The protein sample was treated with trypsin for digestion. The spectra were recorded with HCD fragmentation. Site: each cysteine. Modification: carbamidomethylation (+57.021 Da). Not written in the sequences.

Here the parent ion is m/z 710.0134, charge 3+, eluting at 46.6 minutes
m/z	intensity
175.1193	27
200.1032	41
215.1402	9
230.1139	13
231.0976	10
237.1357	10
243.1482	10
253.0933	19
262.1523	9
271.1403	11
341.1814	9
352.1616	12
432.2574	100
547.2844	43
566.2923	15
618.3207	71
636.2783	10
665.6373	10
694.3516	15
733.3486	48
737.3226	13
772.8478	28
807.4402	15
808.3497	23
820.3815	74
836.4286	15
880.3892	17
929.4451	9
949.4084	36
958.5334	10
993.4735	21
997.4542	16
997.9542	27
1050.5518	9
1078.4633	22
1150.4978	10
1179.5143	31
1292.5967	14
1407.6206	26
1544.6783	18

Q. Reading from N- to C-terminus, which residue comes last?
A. R, arginine.

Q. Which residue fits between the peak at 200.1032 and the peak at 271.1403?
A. Peak-to-peak difference 71.0371; matches alanine (A), residue mass 71.0371.

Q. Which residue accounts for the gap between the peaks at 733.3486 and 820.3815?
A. The residue matching the gap of 87.0329 is serine (S), residue mass 87.0320.

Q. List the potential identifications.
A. AAGATIVHDITEESDADGSIR
Certainty: firm

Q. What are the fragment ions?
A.
y1	175.1193
b3	200.1032
internal-TI	215.1402
internal-GAT	230.1139
internal-TE	231.0976
internal-VH	237.1357
internal-HD	253.0933
b4	271.1403
internal-VHD	352.1616
y4	432.2574
y5	547.2844
y6	618.3207
y7	733.3486
y14^2	772.8478
y8	820.3815
b9	836.4286
y17^2	929.4451
y19^2	993.4735
b11	1050.5518
y10	1078.4633
y11	1179.5143
y12	1292.5967
y13	1407.6206
y14	1544.6783

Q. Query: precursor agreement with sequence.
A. Theory gives m/z 710.0099; the error is then +4.9 ppm.

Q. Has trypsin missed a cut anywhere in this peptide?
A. No missed cleavages.